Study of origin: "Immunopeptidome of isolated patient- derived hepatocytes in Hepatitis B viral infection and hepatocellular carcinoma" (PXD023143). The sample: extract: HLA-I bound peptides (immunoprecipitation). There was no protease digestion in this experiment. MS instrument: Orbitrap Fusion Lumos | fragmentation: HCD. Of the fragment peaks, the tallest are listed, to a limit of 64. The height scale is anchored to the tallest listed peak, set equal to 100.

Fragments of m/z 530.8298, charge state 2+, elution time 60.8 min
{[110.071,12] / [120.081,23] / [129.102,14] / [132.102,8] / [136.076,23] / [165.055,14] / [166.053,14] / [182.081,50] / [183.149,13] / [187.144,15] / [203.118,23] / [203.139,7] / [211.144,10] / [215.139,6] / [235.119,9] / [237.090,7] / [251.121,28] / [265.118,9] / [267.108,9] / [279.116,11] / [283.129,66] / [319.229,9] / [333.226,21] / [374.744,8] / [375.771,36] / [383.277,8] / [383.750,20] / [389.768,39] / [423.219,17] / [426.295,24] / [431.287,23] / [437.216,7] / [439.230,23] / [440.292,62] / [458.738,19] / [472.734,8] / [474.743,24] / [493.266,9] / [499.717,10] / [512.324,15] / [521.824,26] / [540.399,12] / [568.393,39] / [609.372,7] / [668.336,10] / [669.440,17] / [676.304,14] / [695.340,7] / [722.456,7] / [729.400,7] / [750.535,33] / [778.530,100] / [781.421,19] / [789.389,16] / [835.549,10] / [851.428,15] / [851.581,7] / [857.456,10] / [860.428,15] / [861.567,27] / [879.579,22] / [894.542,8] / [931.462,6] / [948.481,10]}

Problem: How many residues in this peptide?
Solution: Its length is 9 residues.

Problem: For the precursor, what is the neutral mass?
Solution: A neutral mass of 1059.645 Da follows from (m/z − 1.00728) × 2.

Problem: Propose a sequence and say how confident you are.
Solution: {"KLRGLPLTY": "confident"}

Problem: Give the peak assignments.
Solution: imm. Y at 136.076 | y1 at 182.081 | internal-LP-CO at 183.149 | internal-LT-CO at 187.144 | internal-LP at 211.144 | internal-LT at 215.139 | y2-H2O at 265.118 | y2 at 283.129 | b6++ at 333.226 | b7++ at 389.768 | b8-H2O++ at 431.287 | b8++ at 440.292 | y4 at 493.266 | parent-H2O++ at 521.824 | a5 at 540.399 | b5 at 568.393 | a7 at 750.535 | b7 at 778.530 | a8 at 851.581 | b8-H2O at 861.567 | b8 at 879.579

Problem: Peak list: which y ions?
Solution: y1, y2 and y4.

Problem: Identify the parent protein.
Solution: Arylacetamide deacetylase (AADAC, P22760), residues 328 to 336.